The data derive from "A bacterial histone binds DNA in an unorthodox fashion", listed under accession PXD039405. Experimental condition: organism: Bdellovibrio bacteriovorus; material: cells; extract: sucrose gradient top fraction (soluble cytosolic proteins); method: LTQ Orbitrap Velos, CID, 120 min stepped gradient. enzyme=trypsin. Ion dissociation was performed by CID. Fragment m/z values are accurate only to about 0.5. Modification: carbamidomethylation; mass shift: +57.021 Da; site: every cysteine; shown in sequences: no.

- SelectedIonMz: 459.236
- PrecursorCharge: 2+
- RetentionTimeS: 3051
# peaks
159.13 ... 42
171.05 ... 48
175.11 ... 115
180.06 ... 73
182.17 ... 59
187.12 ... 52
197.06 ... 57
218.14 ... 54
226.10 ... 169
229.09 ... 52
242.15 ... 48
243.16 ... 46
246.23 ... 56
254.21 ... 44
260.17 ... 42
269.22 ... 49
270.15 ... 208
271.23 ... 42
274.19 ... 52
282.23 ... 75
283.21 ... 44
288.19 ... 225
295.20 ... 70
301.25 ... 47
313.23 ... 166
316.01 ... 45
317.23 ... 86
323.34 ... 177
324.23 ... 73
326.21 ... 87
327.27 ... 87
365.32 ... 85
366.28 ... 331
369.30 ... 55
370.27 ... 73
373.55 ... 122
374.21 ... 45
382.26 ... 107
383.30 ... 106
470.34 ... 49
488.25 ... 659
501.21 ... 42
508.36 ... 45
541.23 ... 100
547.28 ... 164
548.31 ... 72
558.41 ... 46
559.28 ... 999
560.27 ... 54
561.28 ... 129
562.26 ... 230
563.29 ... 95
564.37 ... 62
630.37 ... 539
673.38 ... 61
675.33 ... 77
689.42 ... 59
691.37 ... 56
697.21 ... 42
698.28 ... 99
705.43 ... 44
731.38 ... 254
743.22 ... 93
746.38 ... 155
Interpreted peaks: y1 +R at 175.11 | y4 +EAL at 488.25 | y5 +A at 559.28 | y6 +A at 630.37 | y7 +T at 731.38 | y7++ at 366.28 | b2 +DA at 187.12 | b8 at 743.22 | y4-H2O at 470.34 | b6-H2O at 541.23 | a2 at 159.13 | a3 at 260.17 | y2-H2O or b3-H2O at 270.15 | y2 or b3 at 288.19 | y5 iso1 at 560.27
Rank 1: DATAAEALR
Estimated confidence: 99%
Modified residues: none; Theoretical neutral mass: 916.4614 Da; Share of listed intensity explained: 49%; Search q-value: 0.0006; Protein match: CBS domain-containing protein (Bd3203, Q6MIF6); Organism: Bdellovibrio bacteriovorus; Residues the ladder does not order: D1-A2, E6-L8